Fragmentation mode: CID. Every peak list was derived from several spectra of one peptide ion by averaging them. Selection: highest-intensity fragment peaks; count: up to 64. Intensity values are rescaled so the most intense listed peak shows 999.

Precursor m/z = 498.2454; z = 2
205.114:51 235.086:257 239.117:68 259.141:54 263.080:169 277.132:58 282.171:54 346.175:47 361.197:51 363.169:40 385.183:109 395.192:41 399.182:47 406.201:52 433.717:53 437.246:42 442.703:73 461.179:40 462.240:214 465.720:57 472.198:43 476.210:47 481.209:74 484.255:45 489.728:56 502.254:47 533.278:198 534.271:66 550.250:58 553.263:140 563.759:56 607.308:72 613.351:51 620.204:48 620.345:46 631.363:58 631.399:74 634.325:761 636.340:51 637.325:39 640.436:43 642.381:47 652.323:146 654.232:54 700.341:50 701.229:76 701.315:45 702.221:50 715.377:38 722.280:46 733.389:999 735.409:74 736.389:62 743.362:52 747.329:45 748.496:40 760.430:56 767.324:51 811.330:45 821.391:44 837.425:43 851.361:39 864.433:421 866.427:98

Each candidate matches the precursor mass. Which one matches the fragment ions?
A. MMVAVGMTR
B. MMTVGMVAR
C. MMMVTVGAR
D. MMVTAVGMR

D - MMVTAVGMR. Matched b and y ion counts: 5 for A, 5 for B, 4 for C and 7 for D.

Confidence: 99%
Peak labels: 235.086 [a2] | 263.080 [b2] | 363.169 [y3] | 462.240 [y4] | 489.728 [precursor-NH3^2] | 533.278 [y5] | 634.325 [y6] | 715.377 [y7-H2O] | 733.389 [y7] | 864.433 [y8]